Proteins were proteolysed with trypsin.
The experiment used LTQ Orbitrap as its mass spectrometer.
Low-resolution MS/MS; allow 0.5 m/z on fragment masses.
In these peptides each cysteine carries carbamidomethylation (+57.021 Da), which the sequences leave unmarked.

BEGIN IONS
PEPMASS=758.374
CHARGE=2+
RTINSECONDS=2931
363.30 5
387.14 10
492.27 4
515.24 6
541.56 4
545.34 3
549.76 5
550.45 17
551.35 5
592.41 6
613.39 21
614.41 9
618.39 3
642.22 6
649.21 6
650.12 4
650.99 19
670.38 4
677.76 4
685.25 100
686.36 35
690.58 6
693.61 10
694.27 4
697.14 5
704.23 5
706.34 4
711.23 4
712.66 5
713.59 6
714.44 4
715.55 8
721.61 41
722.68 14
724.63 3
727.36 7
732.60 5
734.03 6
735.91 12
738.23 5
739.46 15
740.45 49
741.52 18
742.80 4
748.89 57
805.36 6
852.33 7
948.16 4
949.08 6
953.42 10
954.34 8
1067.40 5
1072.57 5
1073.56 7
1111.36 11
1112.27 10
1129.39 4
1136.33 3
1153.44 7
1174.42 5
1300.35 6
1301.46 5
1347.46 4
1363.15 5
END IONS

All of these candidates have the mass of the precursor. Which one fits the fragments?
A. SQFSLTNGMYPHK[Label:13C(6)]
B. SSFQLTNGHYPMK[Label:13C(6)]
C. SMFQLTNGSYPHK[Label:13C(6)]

A
b and y ion matches: 12 for A, 5 for B and 7 for C.

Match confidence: confident, 99%
Interpreted peaks:
- 387.14: y3
- 545.34: b5-H2O
- 650.99: y11 2+
- 738.23: y6
- 748.89: p-H2O 2+
- 852.33: y7
- 953.42: y8
- 954.34: y8 iso1
- 1111.36: b10-H2O
- 1112.27: b10-H2O iso1
- 1129.39: b10
- 1153.44: y10